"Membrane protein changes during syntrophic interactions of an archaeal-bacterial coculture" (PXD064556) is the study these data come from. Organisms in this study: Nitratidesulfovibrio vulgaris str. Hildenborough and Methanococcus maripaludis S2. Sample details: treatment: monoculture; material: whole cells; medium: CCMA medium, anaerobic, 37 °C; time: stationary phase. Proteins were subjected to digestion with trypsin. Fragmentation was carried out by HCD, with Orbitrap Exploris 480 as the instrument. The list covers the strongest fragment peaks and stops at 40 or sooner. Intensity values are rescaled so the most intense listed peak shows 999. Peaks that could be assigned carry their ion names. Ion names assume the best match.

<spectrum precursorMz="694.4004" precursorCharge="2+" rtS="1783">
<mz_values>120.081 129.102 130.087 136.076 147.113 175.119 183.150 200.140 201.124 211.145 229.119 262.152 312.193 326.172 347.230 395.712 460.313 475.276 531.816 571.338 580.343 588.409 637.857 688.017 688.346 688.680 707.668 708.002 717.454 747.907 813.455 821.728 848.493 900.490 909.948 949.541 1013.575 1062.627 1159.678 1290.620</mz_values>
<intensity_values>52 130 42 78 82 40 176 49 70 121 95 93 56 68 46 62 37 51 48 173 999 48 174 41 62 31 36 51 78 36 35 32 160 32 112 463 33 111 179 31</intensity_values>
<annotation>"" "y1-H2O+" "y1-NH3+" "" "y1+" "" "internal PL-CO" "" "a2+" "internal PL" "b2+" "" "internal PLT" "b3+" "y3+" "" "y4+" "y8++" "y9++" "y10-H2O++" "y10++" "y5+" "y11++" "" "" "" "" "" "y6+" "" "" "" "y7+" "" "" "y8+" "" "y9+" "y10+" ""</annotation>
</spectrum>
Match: IDPLTMEKLSLK
Confidence: possible, 50%
Lower-ranked matches: IDPLTMEKLSIK, possible, 50%
The sequence fits with Ile and with Leu.
Neutral mass: 1386.786 Da